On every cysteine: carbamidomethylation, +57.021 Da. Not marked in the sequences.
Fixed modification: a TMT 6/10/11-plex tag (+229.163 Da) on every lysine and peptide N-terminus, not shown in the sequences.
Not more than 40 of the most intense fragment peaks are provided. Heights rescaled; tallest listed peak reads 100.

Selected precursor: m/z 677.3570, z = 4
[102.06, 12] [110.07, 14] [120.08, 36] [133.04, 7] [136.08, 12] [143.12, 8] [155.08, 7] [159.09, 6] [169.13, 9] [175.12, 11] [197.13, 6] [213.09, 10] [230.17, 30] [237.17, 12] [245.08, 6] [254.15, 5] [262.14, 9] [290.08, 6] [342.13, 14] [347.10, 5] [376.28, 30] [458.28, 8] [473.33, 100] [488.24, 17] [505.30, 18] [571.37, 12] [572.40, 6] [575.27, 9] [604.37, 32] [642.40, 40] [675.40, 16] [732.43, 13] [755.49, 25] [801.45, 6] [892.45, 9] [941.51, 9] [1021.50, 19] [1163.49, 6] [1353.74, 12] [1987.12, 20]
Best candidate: GFAVAGCEPDEMGIGPVFAVPK (prob. 90%)
PTMs: only the fixed ones
Calculated mass: 2705.3963 Da
Protein's organism: Cupriavidus necator
Residues whose order the peaks leave open: G1-A3, P9-A19
Fragment annotation:
376.28 y1
473.33 y2
237.17 y2(2+)
572.40 y3
505.30 b3
604.37 b4
675.40 b5
732.43 b6
892.45 b7
1021.50 b8
155.08 int. GP
169.13 int. PV-28
197.13 int. PV
213.09 int. PD
245.08 int. DE
254.15 int. GPV
290.08 int. CE
342.13 int. EPD
347.10 int. GCE
102.06 imm(E)
120.08 imm(F)
133.04 imm(C(cam))
230.17 cleaved tag

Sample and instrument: Sample source (organism): Cupriavidus necator H16. Sample conditions: strain: H16; material: cells. Cleavage enzyme: trypsin. The instrument was Q Exactive. Note that fragments of known charge are reported as if singly charged.